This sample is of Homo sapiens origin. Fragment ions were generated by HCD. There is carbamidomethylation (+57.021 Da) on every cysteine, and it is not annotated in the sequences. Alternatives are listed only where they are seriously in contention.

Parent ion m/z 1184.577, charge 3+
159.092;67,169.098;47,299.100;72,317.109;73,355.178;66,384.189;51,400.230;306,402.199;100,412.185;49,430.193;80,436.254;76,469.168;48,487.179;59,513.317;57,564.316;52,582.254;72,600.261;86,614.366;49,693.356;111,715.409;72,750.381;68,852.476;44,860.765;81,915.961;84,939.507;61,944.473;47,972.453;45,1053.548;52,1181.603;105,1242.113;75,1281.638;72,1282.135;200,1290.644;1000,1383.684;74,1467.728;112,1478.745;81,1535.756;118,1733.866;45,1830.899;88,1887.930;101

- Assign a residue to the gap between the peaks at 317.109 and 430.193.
  The match is leucine or isoleucine (L/I): gap 113.084, residue mass 113.084.

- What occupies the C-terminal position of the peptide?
  R = arginine.

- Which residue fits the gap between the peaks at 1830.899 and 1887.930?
  Gap 57.031: glycine (G), residue mass 57.021.

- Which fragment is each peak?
  159.092 immonium W
169.098 int(PA)
299.100 b4-H2O
317.109 b4
355.178 int(PAW)
400.230 y3
402.199 a5
412.185 b5-H2O
430.193 b5
436.254 int(PPLQ)
513.317 y4
564.316 int(PPLQQ)
600.261 b7-H2O
614.366 y5
693.356 int(PPLQQE)
715.409 y6
852.476 y7
915.961 y18^2
939.507 y8
944.473 y19^2
972.453 b10
1053.548 y9
1181.603 y11
1242.113 y24^2
1281.638 y25-H2O^2
1282.135 y25-NH3^2
1290.644 y25^2
1383.684 y26^2
1467.728 y28^2
1478.745 y14
1535.756 b15
1733.866 y17
1830.899 y18
1887.930 y19

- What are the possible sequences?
  1) N(+0.98)GSGLSTPAWPPLQQEGPPTGPAEGANSHTTLPQR [0.99]

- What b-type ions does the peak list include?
  b4, b5, b10 and b15.

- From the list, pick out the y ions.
  y3, y4, y5, y6, y7, y8, y9, y11, y14, y17, y18, y19, y24, y25, y26 and y28.